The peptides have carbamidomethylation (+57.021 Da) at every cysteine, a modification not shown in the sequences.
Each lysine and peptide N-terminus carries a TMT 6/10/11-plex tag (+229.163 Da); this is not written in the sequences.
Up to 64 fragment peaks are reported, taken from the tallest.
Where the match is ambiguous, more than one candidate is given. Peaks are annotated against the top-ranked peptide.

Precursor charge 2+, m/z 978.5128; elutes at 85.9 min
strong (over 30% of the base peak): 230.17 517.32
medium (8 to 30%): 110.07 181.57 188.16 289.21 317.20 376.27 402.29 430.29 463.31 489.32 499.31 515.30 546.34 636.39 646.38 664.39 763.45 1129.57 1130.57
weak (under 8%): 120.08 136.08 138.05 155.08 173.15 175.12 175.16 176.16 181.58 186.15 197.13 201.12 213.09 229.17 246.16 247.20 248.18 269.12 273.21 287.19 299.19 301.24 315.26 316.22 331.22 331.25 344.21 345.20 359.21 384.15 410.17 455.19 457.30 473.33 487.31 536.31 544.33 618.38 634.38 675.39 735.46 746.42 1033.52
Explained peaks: [(376.27, "y1"), (463.31, "y2"), (317.20, "b1"), (430.29, "b2"), (517.32, "b3"), (664.39, "b4"), (763.45, "b5"), (546.34, "y3-64"), (675.39, "y4-64"), (746.42, "y5-64"), (499.31, "b3-18"), (646.38, "b4-18"), (1129.57, "b9-17"), (289.21, "a1"), (402.29, "a2"), (489.32, "a3"), (636.39, "a4"), (735.46, "a5"), (269.12, "int PGN"), (384.15, "int PGND"), (455.19, "int PGNDA"), (120.08, "imm(F)"), (230.17, "intact tag")]
Interpretation: SLSFVPGNDAEM(ox)SK (0.98)
Modified residues: oxidation on M12 | Formula: C79[13C]8H140N18[15N]2O28S | Theoretical neutral mass: 1955.0076 Da | Mass error: +1.8 ppm | Matched intensity: 68% | Bond coverage: 7 of 13 | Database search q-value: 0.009 | From protein: AT-rich interactive domain-containing protein 1B (Arid1b, E9Q4N7) | Residues: 2011-2024 | Taxon: Mus musculus | Stretches of unproven order: P6-M12

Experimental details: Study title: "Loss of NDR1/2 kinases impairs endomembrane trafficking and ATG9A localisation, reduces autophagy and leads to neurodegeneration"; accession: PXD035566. The sample was prepared from Mus musculus. Protease: trypsin. Recorded with HCD fragmentation (instrument: Orbitrap Eclipse).